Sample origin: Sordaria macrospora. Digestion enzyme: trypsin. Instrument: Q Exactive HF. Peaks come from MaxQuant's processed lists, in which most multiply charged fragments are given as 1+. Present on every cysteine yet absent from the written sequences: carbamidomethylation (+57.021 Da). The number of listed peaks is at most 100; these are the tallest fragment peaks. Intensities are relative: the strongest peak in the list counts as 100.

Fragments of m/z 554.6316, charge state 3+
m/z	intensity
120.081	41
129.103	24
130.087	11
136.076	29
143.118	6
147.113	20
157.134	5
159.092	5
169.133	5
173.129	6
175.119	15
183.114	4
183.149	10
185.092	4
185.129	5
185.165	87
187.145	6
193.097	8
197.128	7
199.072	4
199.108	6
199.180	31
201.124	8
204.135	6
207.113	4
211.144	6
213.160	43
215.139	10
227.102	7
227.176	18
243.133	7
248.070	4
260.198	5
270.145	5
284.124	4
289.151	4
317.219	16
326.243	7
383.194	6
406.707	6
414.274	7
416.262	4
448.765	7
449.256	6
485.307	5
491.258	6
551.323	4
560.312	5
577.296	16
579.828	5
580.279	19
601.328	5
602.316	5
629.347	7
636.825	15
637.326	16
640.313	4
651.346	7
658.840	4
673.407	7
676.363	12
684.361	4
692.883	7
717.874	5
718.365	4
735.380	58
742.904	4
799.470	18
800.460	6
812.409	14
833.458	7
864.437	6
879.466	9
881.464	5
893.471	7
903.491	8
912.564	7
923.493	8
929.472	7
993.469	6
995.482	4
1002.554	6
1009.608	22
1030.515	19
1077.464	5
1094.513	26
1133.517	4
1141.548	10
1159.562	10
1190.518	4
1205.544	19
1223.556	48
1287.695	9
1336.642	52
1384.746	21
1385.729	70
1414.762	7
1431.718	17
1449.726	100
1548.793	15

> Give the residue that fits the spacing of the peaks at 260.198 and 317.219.
The step is 57.021; glycine (G) has residue mass 57.021 and matches it.

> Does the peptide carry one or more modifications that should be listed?
Yes, it carries oxidation on M9.

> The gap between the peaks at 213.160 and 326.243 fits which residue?
Gap 113.083: leucine or isoleucine (L/I), residue mass 113.084.

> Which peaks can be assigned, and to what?
147.113 (y1 +K), 260.198 (y2 +I), 317.219 (y3 +G), 735.380 (y6 +M(ox)RD), 993.469 (y8 +EE), 1094.513 (y9 +T), 1223.556 (y10 +E), 1336.642 (y11 +L), 1449.726 (y12 +L), 1548.793 (y13 +V), 213.160 (b2 +LV), 326.243 (b3 +L), 129.103 (y1-H2O), 130.087 (y1-NH3), 929.472 (y8-CH4SO), 1030.515 (y9-CH4SO), 1159.562 (y10-CH4SO), 1205.544 (y10-H2O), 1385.729 (y12-CH4SO), 1431.718 (y12-H2O), 185.165 (a2), 199.180 (internal LL-CO), 215.139 (internal LE-CO), 227.176 (internal LL), 243.133 (internal LE)

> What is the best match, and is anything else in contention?
LVLLETEEM(ox)RDGIK (confident, 99%)

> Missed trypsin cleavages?
Cleavage did not occur after R10; the total is 1.

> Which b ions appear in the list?
b2 and b3.